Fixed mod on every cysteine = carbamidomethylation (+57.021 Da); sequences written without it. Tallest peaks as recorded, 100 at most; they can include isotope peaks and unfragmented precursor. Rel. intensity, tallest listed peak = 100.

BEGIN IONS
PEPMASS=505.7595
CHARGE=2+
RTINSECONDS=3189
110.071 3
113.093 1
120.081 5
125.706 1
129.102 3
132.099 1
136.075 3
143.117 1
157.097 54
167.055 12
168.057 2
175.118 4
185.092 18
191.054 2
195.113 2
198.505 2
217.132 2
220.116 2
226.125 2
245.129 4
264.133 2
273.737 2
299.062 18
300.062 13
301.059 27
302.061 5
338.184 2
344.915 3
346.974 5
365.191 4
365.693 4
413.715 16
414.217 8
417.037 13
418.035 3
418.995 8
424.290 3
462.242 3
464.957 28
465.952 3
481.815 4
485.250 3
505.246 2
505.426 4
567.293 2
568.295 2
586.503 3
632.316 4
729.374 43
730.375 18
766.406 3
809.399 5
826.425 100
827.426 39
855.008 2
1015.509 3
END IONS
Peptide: SPPPFFYR - 99%
Theoretical neutral mass: 1009.5022 Da
Precursor mass error: +2.3 ppm
Intensity explained: 65%
Source protein: Protein phosphatase Slingshot homolog 1 (SSH1, Q8WYL5)
Location: 897-904
Neutral mass: 1009.504 Da
Stretches of unproven order: none
Fragment assignments: 120.081 [imm(F)], 136.075 [imm(Y)], 157.097 [a2], 175.118 [y1], 185.092 [b2], 195.113 [internal PP], 217.132 [internal PF-CO], 245.129 [internal PF], 264.133 [b3-H2O], 338.184 [y2], 365.191 [y5^2], 365.693 [y5^2+i], 413.715 [y6^2], 414.217 [y6^2+i], 462.242 [y7^2], 485.250 [y3], 632.316 [y4], 729.374 [y5], 730.375 [y5+i], 809.399 [y6-NH3], 826.425 [y6], 827.426 [y6+i]

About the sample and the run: The sample was obtained from Homo sapiens. Digest: trypsin. The fragments were produced by HCD.